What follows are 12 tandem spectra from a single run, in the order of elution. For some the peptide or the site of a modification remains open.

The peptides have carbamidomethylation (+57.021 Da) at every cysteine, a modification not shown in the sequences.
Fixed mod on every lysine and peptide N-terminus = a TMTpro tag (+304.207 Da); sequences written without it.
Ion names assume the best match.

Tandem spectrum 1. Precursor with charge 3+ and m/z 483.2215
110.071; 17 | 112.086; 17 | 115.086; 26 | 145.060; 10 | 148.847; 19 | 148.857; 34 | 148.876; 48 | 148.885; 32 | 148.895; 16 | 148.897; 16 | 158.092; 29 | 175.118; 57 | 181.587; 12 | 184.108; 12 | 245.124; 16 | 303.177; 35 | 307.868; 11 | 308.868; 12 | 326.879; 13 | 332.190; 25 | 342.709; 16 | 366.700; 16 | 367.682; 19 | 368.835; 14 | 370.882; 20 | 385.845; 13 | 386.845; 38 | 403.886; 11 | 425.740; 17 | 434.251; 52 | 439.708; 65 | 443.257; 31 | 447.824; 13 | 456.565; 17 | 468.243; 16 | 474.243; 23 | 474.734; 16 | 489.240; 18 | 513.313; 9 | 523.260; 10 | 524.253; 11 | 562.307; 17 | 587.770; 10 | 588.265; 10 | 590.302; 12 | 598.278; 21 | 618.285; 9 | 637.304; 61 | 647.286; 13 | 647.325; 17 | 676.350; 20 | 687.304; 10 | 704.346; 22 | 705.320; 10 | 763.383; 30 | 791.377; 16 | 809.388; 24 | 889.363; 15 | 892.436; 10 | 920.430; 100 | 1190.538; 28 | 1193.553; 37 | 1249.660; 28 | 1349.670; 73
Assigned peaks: 175.118 [y_1 +R]; 303.177 [y_2 +Q]; 489.240 [y_4 +GE]; 245.124 [y_4^2]; 618.285 [y_5 +E]; 332.190 [b_3^2 +RSD]; 158.092 [y_1-NH3]; 687.304 [y_6-H3PO4]; 889.363 [y_8-H3PO4]; 366.700 [b_4-H3PO4^2]; 524.253 [b_7-H3PO4^2]; 112.086 [imm. R-NH3]
Rank 1: RSDS[+79.9663]EGEQR, good, 90% or RS[+79.9663]DSEGEQR, speculative, 5%
Localization is not certain.
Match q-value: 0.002

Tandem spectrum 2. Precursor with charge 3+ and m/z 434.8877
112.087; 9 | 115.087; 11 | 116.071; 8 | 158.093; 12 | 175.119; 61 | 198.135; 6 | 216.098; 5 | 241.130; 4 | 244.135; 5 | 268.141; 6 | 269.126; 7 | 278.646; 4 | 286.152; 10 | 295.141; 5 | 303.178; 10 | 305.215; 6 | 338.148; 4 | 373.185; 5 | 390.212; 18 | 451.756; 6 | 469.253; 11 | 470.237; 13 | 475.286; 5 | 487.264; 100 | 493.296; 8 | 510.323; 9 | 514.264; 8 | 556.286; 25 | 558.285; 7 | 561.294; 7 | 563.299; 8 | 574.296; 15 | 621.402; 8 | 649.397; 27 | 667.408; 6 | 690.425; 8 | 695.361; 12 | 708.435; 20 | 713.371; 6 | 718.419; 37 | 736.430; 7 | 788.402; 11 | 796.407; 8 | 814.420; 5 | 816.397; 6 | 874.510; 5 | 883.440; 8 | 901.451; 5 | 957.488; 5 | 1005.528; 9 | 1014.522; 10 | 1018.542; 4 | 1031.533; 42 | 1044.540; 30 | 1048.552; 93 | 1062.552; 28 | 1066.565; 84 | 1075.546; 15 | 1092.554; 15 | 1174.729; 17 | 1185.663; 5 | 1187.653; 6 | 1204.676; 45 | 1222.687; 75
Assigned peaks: 175.119 [y_1 +R]; 303.178 [y_2 +Q]; 390.212 [y_3 +S]; 487.264 [y_4 +P]; 244.135 [y_4^2]; 493.296 [b_2 +ST]; 649.397 [b_3 +R]; 816.397 [b_4 +S[+79.9663]]; 158.093 [y_1-NH3]; 286.152 [y_2-NH3]; 373.185 [y_3-NH3]; 469.253 [y_4-H2O]; 470.237 [y_4-NH3]; 556.286 [y_5-H3PO4]; 278.646 [y_5-H3PO4^2]; 475.286 [b_2-H2O]; 718.419 [b_4-H3PO4]; 451.756 [b_6-H3PO4^2]; 621.402 [a_3]; 788.402 [a_4]; 112.087 [imm. R-NH3]; 305.215 [intact tag]
Rank 1: STRS[+79.9663]PSQR, fair, 80% or S[+79.9663]TRSPSQR, speculative, 15%
Localization is not certain.

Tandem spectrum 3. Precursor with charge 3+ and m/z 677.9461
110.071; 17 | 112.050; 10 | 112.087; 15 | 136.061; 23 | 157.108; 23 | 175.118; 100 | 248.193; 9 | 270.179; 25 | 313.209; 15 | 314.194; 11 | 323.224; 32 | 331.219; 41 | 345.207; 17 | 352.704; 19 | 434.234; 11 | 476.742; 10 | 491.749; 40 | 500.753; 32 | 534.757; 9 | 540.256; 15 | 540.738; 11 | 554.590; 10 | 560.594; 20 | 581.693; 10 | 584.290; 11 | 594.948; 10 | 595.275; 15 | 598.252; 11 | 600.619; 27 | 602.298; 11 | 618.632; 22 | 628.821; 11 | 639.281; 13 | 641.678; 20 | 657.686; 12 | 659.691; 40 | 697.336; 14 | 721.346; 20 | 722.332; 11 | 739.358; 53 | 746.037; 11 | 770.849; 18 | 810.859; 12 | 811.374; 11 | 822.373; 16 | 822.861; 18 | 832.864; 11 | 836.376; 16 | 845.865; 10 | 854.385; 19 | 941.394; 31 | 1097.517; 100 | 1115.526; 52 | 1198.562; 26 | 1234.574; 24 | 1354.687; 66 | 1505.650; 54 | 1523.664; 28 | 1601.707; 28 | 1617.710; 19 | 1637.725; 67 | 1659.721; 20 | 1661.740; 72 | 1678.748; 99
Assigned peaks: 175.118 [y_1 +R]; 331.219 [y_2 +R]; 540.738 [b_6^2]; 598.252 [b_7^2 +D]; 157.108 [y_1-H2O]; 313.209 [y_2-H2O]; 314.194 [y_2-NH3]; 602.298 [y_5-H3PO4]; 739.358 [y_6-H3PO4]; 854.385 [y_7-H3PO4]; 697.336 [b_3-H2O]; 352.704 [b_4-H3PO4^2]; 434.234 [b_5-H3PO4^2]; 491.749 [b_6-H3PO4^2]; 1097.517 [b_7-H3PO4]; 1234.574 [b_8-H3PO4]; 110.071 [imm. H]; 112.087 [imm. R-NH3]
Rank 1: S[+79.9663]RSSYDDHSS[+79.9663]DRR, tentative, 45% or S[+79.9663]RSSYDDHS[+79.9663]SDRR, speculative, 35%
Localization is not certain.

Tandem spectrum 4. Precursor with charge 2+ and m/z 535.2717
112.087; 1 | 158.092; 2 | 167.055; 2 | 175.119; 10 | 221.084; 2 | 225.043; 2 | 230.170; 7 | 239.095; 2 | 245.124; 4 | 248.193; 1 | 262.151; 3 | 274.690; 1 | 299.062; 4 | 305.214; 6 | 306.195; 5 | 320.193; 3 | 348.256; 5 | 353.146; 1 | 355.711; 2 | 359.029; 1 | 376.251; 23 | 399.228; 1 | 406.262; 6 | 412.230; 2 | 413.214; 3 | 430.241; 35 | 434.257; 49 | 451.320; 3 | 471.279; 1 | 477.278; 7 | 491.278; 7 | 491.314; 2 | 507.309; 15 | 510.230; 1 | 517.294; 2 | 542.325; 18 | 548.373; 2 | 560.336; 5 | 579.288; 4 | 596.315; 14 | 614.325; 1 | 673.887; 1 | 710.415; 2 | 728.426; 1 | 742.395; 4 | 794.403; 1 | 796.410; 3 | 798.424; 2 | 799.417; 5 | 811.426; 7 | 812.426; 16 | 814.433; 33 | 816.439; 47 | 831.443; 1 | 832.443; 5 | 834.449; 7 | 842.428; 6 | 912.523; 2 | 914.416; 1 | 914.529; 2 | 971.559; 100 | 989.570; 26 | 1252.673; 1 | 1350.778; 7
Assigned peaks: 175.119 [y_1 +R]; 262.151 [y_2 +S]; 430.241 [y_4 +PA]; 376.251 [b_1 +A]; 158.092 [y_1-NH3]; 245.124 [y_2-NH3]; 412.230 [y_4-H2O]; 413.214 [y_4-NH3]; 596.315 [y_6-H3PO4]; 542.325 [b_3-H3PO4]; 710.415 [b_5-H3PO4]; 348.256 [a_1]; 112.087 [imm. R-NH3]; 305.214 [intact tag]
Rank 1: APS[+79.9663]PASR, firm, 98%
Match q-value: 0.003

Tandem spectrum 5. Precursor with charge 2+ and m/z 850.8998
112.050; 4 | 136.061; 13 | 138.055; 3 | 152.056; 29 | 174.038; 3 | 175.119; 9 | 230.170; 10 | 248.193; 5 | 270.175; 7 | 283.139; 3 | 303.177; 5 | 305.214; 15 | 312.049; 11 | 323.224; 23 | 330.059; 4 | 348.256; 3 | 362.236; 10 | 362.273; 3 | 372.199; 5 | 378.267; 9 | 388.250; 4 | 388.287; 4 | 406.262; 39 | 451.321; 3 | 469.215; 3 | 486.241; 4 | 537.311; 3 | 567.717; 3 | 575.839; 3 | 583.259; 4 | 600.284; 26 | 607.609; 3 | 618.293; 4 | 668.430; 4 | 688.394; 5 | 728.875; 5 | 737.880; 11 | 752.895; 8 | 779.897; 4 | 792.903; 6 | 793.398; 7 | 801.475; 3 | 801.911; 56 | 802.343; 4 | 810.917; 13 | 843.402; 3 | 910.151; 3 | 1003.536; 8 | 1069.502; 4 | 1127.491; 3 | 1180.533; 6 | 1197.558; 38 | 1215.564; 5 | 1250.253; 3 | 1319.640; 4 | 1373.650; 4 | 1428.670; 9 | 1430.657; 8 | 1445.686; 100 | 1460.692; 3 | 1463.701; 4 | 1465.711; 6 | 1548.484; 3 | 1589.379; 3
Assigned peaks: 303.177 [y_2 +RQ]; 406.262 [b_1 +T]; 688.394 [b_4 +PGQ]; 801.475 [b_5 +L]; 1003.536 [b_7 +SD]; 372.199 [y_3-H3PO4]; 486.241 [y_4-H3PO4]; 600.284 [y_5-H3PO4]; 802.343 [y_7-H3PO4]; 1197.558 [y_11-H3PO4]; 728.875 [b_11-H3PO4^2]; 378.267 [a_1]; 801.911 [parent-H3PO4^2]; 283.139 [int PGQ]; 305.214 [intact tag]
Rank 1: TPGQLSDNNS[+79.9663]RQ, firm, 99%

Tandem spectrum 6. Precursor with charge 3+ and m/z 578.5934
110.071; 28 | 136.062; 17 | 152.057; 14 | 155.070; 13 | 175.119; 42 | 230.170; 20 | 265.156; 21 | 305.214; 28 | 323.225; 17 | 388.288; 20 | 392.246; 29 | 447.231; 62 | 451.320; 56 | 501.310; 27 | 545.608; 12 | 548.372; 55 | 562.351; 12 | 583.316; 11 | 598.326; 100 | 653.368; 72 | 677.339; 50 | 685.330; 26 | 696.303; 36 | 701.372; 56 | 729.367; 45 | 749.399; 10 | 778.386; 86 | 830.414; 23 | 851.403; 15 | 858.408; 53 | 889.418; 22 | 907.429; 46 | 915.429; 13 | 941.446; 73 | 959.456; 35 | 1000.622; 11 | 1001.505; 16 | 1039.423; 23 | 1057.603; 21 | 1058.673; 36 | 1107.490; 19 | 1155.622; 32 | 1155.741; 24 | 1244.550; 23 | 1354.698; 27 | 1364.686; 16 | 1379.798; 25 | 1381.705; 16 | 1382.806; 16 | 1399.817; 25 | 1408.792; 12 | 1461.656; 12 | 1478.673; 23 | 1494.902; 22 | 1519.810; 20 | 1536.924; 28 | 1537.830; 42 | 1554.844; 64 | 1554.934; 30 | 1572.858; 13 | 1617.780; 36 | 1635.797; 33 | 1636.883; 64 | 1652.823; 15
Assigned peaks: 175.119 [y_1 +R]; 447.231 [y_4 +GSQ]; 677.339 [y_6 +MV]; 778.386 [y_7 +T]; 907.429 [y_8 +E]; 392.246 [b_1 +S]; 265.156 [b_2^2 +H]; 696.303 [b_3 +S[+79.9663]]; 889.418 [y_8-H2O]; 1107.490 [y_10-H3PO4]; 1244.550 [y_11-H3PO4]; 598.326 [b_3-H3PO4]; 729.367 [b_4-H3PO4]; 858.408 [b_5-H3PO4]; 959.456 [b_6-H3PO4]; 1039.423 [b_6-H2O]; 501.310 [a_2]; 110.071 [imm. H]; 305.214 [intact tag]
Rank 1: SHS[+79.9663]METMVGSQR, firm, 99%
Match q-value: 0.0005

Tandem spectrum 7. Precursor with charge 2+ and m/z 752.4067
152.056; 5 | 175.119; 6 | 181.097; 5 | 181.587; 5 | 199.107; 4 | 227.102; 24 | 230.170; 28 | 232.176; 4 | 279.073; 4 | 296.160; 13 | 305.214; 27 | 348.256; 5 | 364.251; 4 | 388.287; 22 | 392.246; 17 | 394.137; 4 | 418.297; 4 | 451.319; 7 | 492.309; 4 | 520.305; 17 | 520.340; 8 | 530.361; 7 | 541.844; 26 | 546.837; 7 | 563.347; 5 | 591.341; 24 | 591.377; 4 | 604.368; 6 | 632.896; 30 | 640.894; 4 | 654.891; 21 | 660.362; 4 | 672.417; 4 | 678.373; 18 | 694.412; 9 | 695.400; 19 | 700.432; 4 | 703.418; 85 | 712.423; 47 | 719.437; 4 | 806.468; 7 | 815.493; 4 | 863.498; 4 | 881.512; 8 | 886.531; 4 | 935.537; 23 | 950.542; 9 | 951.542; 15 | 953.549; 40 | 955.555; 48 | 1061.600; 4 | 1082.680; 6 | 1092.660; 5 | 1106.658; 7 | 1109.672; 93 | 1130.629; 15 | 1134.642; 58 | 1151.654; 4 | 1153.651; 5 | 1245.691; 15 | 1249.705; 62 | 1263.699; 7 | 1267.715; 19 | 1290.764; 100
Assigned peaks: 394.137 [y_3 +PT[+79.9663]P]; 392.246 [b_1 +S]; 520.305 [b_2 +Q]; 591.341 [b_3 +A]; 678.373 [b_4 +S]; 604.368 [b_6^2 +KP]; 199.107 [y_2-H3PO4]; 279.073 [y_2-H2O]; 296.160 [y_3-H3PO4]; 815.493 [y_5-H3PO4]; 886.531 [y_6-H3PO4]; 660.362 [b_4-H2O]; 1092.660 [b_5-H2O]; 546.837 [b_5-H2O^2]; 1290.764 [b_7-H3PO4]; 364.251 [a_1]; 492.309 [a_2]; 563.347 [a_3]; 703.418 [parent-H3PO4^2]; 591.377 [int ASK]; 719.437 [int QASK]; 305.214 [intact tag]
Rank 1: SQASKPT[+79.9663]P, firm, 99%
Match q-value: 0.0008

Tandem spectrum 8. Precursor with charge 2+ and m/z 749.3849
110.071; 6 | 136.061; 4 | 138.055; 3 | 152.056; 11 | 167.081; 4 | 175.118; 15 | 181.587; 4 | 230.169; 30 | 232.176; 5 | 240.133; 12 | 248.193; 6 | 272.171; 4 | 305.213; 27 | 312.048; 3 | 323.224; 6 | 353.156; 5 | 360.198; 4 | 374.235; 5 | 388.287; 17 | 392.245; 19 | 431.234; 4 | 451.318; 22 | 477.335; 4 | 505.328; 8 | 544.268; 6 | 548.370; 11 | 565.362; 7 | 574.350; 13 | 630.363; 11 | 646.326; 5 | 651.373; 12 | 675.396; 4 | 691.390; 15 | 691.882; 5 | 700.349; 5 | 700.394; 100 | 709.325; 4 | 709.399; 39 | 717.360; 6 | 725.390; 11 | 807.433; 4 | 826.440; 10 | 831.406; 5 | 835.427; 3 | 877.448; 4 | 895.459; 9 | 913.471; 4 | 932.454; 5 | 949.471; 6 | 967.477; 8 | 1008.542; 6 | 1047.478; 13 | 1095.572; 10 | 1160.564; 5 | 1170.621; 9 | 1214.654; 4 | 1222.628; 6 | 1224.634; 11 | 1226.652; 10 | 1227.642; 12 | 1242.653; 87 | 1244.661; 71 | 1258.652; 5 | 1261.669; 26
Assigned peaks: 451.318 [y_1 +K]; 565.362 [y_2 +N]; 725.390 [y_3 +C]; 826.440 [y_4 +T]; 392.245 [b_1 +S]; 505.328 [b_2 +L]; 895.459 [y_5-H3PO4]; 1008.542 [y_6-H3PO4]; 574.350 [b_3-H3PO4]; 675.396 [b_4-H3PO4]; 835.427 [b_5-H3PO4]; 949.471 [b_6-H3PO4]; 477.335 [a_2]; 700.394 [parent-H3PO4^2]; 305.213 [intact tag]
Rank 1: SLS[+79.9663]TCNK, firm, 99%
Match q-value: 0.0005

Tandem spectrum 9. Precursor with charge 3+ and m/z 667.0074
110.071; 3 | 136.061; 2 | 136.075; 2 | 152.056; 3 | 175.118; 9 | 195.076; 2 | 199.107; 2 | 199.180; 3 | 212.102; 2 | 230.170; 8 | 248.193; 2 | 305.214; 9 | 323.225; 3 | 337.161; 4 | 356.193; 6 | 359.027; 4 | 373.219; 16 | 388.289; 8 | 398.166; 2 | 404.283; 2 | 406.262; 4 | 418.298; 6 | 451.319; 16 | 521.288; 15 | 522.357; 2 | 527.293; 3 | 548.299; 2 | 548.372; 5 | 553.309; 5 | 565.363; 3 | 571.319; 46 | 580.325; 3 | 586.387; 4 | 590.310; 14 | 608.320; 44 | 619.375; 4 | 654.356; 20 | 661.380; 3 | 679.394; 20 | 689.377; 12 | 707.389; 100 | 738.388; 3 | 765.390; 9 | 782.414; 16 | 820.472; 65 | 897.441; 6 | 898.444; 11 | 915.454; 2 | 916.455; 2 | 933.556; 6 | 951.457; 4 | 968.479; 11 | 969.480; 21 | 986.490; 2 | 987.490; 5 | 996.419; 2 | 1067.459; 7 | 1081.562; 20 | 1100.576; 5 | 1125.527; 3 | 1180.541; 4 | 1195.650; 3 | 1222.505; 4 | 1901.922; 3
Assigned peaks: 175.118 [y_1 +R]; 373.219 [y_3 +PT]; 571.319 [y_5 +PT]; 406.262 [b_1 +T]; 521.288 [b_2 +D]; 608.320 [b_3 +S]; 707.389 [b_4 +V]; 820.472 [b_5 +I]; 933.556 [b_6 +I]; 356.193 [y_3-NH3]; 553.309 [y_5-H2O]; 654.356 [y_6-H3PO4]; 782.414 [y_7-H3PO4]; 897.441 [y_8-H3PO4]; 968.479 [y_9-H3PO4]; 1081.562 [y_10-H3PO4]; 590.310 [b_3-H2O]; 689.377 [b_4-H2O]; 580.325 [a_3]; 679.394 [a_4]; 199.107 [int PT]; 305.214 [intact tag]
Rank 1: TDSVIIADQT[+79.9663]PTPTR, firm, 98%
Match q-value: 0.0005

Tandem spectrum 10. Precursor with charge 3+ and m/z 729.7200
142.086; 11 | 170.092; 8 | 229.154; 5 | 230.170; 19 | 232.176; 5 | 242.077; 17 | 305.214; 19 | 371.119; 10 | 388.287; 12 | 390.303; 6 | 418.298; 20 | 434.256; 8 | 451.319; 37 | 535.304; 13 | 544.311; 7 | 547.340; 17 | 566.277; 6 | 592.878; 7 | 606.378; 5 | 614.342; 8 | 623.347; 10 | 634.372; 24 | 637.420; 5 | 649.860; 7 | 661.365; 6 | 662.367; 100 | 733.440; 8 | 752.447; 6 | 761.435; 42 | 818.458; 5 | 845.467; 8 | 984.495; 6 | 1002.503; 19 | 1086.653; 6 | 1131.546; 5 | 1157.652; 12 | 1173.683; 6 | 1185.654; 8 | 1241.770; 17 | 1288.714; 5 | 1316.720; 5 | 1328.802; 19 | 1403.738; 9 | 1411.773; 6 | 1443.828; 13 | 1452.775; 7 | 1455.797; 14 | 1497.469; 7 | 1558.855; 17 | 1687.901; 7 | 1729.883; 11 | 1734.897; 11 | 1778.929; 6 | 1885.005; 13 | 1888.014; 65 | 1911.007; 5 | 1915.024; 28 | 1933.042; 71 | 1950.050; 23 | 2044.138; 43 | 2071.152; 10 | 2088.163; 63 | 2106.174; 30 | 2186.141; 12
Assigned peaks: 451.319 [y_1 +K]; 1002.503 [y_5]; 434.256 [b_1 +E]; 535.304 [b_2 +T]; 634.372 [b_3 +V]; 845.467 [b_5 +PN]; 1185.654 [b_8 +PSR]; 984.495 [y_5-H2O]; 1455.797 [y_10-H3PO4]; 1452.775 [b_11-H3PO4]; 606.378 [a_3]; 1157.652 [a_8]; 305.214 [intact tag]
Rank 1: ETVPNPSRPTS[+79.9663]WK, fair, 70% or ETVPNPSRPT[+79.9663]SWK, speculative, 20%
Localization is not certain.

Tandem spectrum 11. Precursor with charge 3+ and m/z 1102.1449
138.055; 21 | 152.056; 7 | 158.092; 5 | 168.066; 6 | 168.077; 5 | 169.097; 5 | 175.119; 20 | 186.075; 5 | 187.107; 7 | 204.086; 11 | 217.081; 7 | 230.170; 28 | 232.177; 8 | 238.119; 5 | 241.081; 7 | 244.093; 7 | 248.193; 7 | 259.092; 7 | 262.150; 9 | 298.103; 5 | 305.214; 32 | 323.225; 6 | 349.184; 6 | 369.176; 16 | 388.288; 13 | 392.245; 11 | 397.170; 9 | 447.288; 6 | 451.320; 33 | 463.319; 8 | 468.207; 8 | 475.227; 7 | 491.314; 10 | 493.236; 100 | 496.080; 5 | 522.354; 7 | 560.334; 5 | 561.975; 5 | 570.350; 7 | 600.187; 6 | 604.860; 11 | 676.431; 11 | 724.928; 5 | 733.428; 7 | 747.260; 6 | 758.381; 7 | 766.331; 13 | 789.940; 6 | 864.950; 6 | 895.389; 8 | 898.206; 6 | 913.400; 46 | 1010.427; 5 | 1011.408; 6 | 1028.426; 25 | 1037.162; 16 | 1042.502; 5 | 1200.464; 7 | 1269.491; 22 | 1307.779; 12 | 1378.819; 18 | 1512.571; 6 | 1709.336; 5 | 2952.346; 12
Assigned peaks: 175.119 [y_1 +R]; 262.150 [y_2 +S]; 349.184 [y_3 +S]; 493.236 [y_5 +GS]; 766.331 [y_8 +ASD]; 913.400 [y_9 +F]; 1028.426 [y_10 +D]; 1200.464 [y_12 +GD]; 392.245 [b_1 +S]; 491.314 [b_2 +V]; 570.350 [b_5^2 +SKE]; 158.092 [y_1-NH3]; 475.227 [y_5-H2O]; 238.119 [y_5-H2O^2]; 895.389 [y_9-H2O]; 1011.408 [y_10-NH3]; 1269.491 [y_13-H3PO4]; 1512.571 [y_16-H3PO4]; 560.334 [b_3-H2O]; 604.860 [b_6-H3PO4^2]; 1307.779 [b_7-H3PO4]; 1378.819 [b_8-H3PO4]; 733.428 [b_9-H3PO4^2]; 463.319 [a_2]; 169.097 [int VS-H2O]; 187.107 [int VS]; 244.093 [int GAD]; 305.214 [intact tag]
Rank 1: SVSKES[+79.9663]VASMGADS[+79.9663]GDDFASDGSSSR, fair, 75% or SVS[+79.9663]KESVASMGADS[+79.9663]GDDFASDGSSSR, speculative, 25%
Localization is not certain.

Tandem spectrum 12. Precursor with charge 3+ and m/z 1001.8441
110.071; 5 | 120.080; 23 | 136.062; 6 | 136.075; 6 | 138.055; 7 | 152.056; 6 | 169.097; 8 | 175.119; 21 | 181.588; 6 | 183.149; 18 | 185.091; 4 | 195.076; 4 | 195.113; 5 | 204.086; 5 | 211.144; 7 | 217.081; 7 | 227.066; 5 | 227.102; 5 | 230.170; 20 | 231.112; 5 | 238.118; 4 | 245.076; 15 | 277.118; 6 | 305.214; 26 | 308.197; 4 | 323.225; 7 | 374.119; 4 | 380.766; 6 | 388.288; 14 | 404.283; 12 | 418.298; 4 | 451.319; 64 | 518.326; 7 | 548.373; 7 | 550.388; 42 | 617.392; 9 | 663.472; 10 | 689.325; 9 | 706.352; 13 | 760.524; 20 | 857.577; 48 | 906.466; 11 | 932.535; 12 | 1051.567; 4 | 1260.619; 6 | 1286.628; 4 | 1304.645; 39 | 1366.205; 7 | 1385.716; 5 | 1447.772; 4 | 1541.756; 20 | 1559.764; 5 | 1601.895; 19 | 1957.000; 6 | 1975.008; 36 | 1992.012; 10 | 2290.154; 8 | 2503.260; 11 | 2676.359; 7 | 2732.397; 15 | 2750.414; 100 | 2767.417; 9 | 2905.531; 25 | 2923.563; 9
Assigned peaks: 175.119 [y_1 +R]; 706.352 [y_6]; 906.466 [y_8 +TV]; 1304.645 [y_12]; 404.283 [b_1 +V]; 518.326 [b_2 +N]; 617.392 [b_3 +V]; 932.535 [b_6 +TVD]; 689.325 [y_6-NH3]; 1286.628 [y_12-H2O]; 1541.756 [y_15-H3PO4]; 1601.895 [b_12-H3PO4]; 1366.205 [b_23-H3PO4^2]; 120.080 [imm. F]; 136.075 [imm. Y]; 305.214 [intact tag]
Rank 1: VNVTVDYIRPAS[+79.9663]PATETVPAFSER, fair, 80%

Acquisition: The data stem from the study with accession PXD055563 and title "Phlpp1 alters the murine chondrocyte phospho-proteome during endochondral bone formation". Source species: Mus musculus. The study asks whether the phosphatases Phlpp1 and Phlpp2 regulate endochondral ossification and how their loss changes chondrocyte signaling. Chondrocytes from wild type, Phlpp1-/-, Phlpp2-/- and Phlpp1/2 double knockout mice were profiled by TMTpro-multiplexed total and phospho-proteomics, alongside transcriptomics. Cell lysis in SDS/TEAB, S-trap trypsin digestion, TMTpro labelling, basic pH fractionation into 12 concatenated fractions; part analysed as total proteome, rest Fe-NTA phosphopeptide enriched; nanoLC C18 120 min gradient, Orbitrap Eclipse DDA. Peptides were produced with trypsin as the protease.